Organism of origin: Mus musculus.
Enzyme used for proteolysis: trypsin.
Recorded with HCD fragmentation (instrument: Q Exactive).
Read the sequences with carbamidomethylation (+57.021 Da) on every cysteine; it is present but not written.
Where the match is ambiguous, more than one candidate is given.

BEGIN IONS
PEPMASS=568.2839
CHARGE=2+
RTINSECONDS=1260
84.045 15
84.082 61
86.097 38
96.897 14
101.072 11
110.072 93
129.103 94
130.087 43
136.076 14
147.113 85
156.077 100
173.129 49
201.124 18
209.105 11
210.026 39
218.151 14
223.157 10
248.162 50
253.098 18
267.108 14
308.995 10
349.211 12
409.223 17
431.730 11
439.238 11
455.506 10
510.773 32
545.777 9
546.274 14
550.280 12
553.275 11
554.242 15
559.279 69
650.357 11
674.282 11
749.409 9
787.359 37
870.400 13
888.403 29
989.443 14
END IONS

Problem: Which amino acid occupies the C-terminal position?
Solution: Lysine [K].

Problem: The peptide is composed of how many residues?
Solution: 10 residues in total.

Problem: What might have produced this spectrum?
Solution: N(deam)RDGETLTTK
Match probability: 0.99

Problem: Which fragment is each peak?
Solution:
129.10  y1-H2O
147.11  y1
559.28  precursor-H2O(2+)
84.08  imm(K-NH3)
248.16  y2
130.09  y1-NH3
86.10  imm(L/I)
787.36  b7
510.77  y9(2+)
888.40  b8
84.05  imm(E-H2O)
989.44  b9
870.40  b8-H2O
349.21  y3
674.28  b6
749.41  y7

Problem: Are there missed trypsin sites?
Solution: 1, C-terminal to R2.

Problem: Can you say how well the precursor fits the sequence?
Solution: The deviation from the calculated m/z of 568.2831 is +1.4 ppm.

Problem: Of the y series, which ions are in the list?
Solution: y1, y2, y3, y7 and y9.

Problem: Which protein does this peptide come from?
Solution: Adrenodoxin, mitochondrial (Fdx1, P46656), residues 77 to 86.